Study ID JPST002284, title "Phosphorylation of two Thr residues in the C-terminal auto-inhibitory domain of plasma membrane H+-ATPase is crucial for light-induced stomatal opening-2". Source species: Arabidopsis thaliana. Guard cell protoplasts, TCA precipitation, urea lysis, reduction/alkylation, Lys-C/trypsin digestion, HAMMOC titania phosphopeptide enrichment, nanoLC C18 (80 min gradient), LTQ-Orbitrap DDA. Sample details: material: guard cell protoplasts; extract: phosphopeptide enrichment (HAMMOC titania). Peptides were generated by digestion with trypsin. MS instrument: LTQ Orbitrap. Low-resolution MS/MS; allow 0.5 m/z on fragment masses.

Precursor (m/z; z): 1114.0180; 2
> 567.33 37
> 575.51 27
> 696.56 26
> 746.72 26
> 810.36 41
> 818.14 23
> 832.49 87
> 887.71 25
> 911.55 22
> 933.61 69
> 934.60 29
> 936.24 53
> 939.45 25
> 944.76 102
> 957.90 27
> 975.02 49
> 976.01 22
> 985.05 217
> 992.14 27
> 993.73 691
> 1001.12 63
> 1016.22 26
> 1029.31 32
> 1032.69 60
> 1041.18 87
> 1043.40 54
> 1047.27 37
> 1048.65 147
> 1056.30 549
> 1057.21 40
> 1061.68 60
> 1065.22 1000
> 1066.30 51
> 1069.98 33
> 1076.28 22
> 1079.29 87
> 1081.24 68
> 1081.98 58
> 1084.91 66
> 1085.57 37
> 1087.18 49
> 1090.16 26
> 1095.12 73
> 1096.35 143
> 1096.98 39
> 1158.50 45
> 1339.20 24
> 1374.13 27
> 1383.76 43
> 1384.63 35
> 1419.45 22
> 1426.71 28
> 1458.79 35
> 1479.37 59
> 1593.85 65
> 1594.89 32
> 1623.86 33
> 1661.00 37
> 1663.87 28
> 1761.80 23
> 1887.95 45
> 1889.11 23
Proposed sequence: LKPQS(+79.97)PLGGTTQENEGFTDK [probable, 95%]
Formula: C92H148N25O37P
Theoretical neutral mass: 2226.0206 Da
Precursor mass error: +0.4 ppm
Backbone bonds with an ion: 7 of 19
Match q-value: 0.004
Precursor neutral mass: 2226.021 Da
Order not shown by the fragments: L1-K2, P3-S5, P6-L7, G8-Q12, N14-E15, G16-D19
Annotation:
567.33 y5+
810.36 y7+ +NE
939.45 y8+ +E
1383.76 y13+
1593.85 y15+ +PL
993.73 y18++ +PQS(+79.97)
1041.18 b19++
1887.95 y18-H3PO4+
1048.65 y19-H2O++
992.14 b19-H3PO4++
944.76 y17++ or y18-H3PO4++
1065.22 p-H3PO4++
1384.63 y13+ iso1
1594.89 y15+ iso1
1889.11 y18-H3PO4+ iso1